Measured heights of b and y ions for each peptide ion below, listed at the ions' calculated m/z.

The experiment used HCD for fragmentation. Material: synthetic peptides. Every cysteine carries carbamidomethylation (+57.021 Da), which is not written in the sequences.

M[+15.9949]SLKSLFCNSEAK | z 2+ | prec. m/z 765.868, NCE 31
(147.113, 19) y1,(218.150, 41) y2,(235.075, 41) b2
(347.193, 7) y3,(348.159, 43) b3,(434.225, 13) y4
(548.267, 14) y5,(563.286, 6) b5,(592.292, 22) y10++
(592.776, 16) b10++,(648.834, 10) y11++,(676.370, 7) b6
(692.350, 7) y12++,(708.298, 26) y6,(823.438, 10) b7
(855.367, 44) y7,(968.451, 30) y8,(983.469, 6) b8
(1055.483, 100) y9,(1183.578, 41) y10,(1296.662, 9) y11
(1313.586, 6) b11,(1383.694, 5) y12

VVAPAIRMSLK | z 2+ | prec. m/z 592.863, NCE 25
(147.113, 8) y1,(199.144, 39) b2,(260.197, 2) y2
(270.181, 21) b3,(347.229, 1) y3,(438.271, 1) b5
(458.276, 79) y8++,(478.269, 1) y4,(493.794, 100) y9++
(519.810, 1) b10++,(543.329, 14) y10++,(551.355, 1) b6
(634.370, 2) y5,(707.456, 1) b7,(747.455, 2) y6
(818.492, 3) y7,(838.497, 1) b8,(915.544, 50) y8
(925.529, 3) b9,(986.582, 32) y9,(1038.613, 7) b10
(1085.650, 2) y10

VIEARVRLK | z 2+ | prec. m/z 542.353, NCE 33
(147.113, 15) y1,(213.160, 34) b2,(260.197, 8) y2
(336.237, 2) y5++,(342.202, 8) b3,(371.756, 100) y6++
(412.759, 44) b7++,(416.298, 4) y3,(436.277, 9) y7++
(469.301, 8) b8++,(492.819, 10) y8++,(515.366, 13) y4
(569.341, 10) b5,(742.505, 2) y6,(824.510, 2) b7
(871.547, 9) y7

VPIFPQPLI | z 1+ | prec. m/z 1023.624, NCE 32
(197.128, 17) b2,(245.186, 11) y2,(310.213, 22) b3
(342.239, 100) y3,(457.281, 33) b4,(470.297, 4) y4
(554.334, 6) b5,(567.350, 30) y5,(682.392, 20) b6
(714.419, 13) y6,(892.529, 3) b8,(924.555, 3) y8

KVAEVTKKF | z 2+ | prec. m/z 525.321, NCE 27
(166.086, 4) y1,(228.171, 15) b2,(294.181, 30) y2
(299.208, 5) b3,(411.740, 5) y7++,(422.276, 5) y3
(428.250, 4) b4,(442.782, 100) b8++,(461.274, 7) y8++
(523.324, 9) y4,(527.319, 11) b5,(622.392, 13) y5
(628.366, 11) b6,(751.435, 12) y6,(756.461, 44) b7
(822.472, 79) y7,(884.556, 4) b8,(921.540, 34) y8

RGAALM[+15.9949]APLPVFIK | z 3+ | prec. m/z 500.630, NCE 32
(147.113, 12) y1,(235.148, 4) b5++,(260.197, 5) y2
(302.197, 5) y5++,(308.665, 54) b6++,(356.204, 16) b4
(392.710, 3) b8++,(407.265, 26) y3,(449.252, 2) b9++
(469.288, 100) b5,(603.386, 64) y5,(616.324, 33) b6
(677.389, 2) b13++,(687.361, 26) b7,(716.471, 8) y6
(813.523, 51) y7,(884.560, 16) y8,(897.497, 4) b9

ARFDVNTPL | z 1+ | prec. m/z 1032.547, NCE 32
(228.146, 15) b2,(229.155, 25) y2,(330.202, 7) y3
(375.214, 6) b3,(490.241, 100) b4,(589.309, 16) b5
(703.352, 24) b6,(804.400, 32) b7,(901.453, 10) b8